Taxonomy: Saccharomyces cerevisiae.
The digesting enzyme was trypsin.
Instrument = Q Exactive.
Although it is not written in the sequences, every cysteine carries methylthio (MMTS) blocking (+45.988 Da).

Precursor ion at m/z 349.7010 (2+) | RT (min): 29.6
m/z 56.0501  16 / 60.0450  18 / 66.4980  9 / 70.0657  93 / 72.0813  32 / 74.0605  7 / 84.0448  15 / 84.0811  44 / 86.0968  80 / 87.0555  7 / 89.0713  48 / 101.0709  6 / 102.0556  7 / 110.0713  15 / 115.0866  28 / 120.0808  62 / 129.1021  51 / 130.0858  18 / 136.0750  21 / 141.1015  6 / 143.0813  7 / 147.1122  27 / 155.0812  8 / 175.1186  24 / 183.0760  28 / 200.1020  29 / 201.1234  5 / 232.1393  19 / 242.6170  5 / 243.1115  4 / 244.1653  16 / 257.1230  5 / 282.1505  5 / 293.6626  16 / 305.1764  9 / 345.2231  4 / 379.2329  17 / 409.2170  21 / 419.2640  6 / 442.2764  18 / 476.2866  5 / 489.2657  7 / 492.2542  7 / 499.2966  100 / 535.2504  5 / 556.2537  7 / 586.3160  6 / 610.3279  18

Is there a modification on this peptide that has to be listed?
None to report.

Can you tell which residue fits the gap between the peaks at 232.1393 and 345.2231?
The gap comes to 113.0838. The residue that fits is leucine or isoleucine (L/I), residue mass 113.0841.

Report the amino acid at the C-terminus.
The residue is arginine (R).

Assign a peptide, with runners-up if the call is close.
{"AQGPIGR": "firm"}

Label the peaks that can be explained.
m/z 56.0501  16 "none" / 60.0450  18 "none" / 66.4980  9 "none" / 70.0657  93 "imm P" / 72.0813  32 "none" / 74.0605  7 "none" / 84.0448  15 "imm Q-NH3" / 84.0811  44 "none" / 86.0968  80 "imm L/I" / 87.0555  7 "none" / 89.0713  48 "none" / 101.0709  6 "imm Q" / 102.0556  7 "none" / 110.0713  15 "none" / 115.0866  28 "none" / 120.0808  62 "none" / 129.1021  51 "none" / 130.0858  18 "none" / 136.0750  21 "none" / 141.1015  6 "none" / 143.0813  7 "none" / 147.1122  27 "none" / 155.0812  8 "internal GP" / 175.1186  24 "y1" / 183.0760  28 "b2-NH3" / 200.1020  29 "b2" / 201.1234  5 "none" / 232.1393  19 "y2" / 242.6170  5 "none" / 243.1115  4 "none" / 244.1653  16 "none" / 257.1230  5 "b3" / 282.1505  5 "none" / 293.6626  16 "none" / 305.1764  9 "none" / 345.2231  4 "y3" / 379.2329  17 "none" / 409.2170  21 "none" / 419.2640  6 "none" / 442.2764  18 "y4" / 476.2866  5 "none" / 489.2657  7 "none" / 492.2542  7 "none" / 499.2966  100 "y5" / 535.2504  5 "none" / 556.2537  7 "none" / 586.3160  6 "none" / 610.3279  18 "y6-NH3"

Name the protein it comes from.
ERAD-associated E3 ubiquitin-protein ligase component HRD3 (HRD3, Q05787), residues 408 to 414.